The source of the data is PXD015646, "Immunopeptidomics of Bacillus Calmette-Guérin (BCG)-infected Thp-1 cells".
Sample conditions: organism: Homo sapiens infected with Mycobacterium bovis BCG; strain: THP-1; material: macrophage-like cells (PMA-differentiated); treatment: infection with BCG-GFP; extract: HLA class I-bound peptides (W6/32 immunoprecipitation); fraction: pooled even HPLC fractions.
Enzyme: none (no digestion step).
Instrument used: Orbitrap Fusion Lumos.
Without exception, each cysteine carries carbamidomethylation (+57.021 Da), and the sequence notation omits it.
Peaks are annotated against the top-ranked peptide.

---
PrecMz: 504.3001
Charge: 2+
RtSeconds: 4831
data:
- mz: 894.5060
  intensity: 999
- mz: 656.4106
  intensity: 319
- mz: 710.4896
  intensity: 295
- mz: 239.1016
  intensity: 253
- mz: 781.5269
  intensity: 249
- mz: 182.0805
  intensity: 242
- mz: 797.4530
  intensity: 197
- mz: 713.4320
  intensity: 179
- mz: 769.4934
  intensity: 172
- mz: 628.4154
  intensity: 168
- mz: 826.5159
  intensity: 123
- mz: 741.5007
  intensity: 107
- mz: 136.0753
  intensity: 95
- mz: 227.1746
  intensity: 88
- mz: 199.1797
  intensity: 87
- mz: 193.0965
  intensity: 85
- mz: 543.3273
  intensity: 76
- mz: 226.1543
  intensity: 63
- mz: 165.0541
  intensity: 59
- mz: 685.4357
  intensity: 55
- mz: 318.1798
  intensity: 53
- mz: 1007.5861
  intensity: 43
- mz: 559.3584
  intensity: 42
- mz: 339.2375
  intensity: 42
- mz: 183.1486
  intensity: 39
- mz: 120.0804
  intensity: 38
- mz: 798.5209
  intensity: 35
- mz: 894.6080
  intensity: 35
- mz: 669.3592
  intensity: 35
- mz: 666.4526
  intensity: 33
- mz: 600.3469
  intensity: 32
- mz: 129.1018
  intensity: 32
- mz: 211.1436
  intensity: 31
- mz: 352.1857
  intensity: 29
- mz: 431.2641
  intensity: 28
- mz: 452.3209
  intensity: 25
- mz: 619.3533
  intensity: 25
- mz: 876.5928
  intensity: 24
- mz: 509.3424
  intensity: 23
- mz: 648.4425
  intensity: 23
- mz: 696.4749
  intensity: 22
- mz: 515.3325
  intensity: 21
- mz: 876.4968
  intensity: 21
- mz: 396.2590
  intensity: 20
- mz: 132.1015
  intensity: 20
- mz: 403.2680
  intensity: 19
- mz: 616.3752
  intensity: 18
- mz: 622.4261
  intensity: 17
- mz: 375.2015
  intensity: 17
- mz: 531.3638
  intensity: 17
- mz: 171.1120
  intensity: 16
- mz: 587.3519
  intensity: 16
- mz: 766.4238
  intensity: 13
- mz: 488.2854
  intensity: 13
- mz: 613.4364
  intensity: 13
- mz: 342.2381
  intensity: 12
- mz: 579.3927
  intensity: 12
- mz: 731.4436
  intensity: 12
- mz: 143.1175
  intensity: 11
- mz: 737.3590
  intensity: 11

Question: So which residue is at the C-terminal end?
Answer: Tyrosine, Y.

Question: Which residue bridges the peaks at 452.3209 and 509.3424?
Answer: For a gap of 57.0215, the match is glycine (G), with residue mass 57.0215.

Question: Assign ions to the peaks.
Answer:
182.0805: y1
239.1016: y2
352.1857: y3
669.3592: y6
797.4530: y7
894.5060: y8
211.1436: b2
339.2375: b3
452.3209: b4
509.3424: b5
656.4106: b6
769.4934: b7
826.5159: b8
183.1486: a2
628.4154: a6
741.5007: a7
798.5209: a8
1007.5861: precursor
143.1175: int(IG-CO)
171.1120: int(IG)
226.1543: int(PK)
318.1798: int(IGF)
375.2015: int(GFLG)
396.2590: int(PKIG)
431.2641: int(IGFL)
543.3273: int(PKIGF)
120.0804: imm F
136.0753: imm Y

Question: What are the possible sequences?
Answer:
1. LPKIGFLGY [high, 95%]

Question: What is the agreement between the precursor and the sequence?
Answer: Referenced to the computed m/z of 504.2999, the error is +0.5 ppm.

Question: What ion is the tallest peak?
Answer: The ion observed at m/z 894.5060 is y8. It represents the last 8 residues (PKIGFLGY), charge 1+.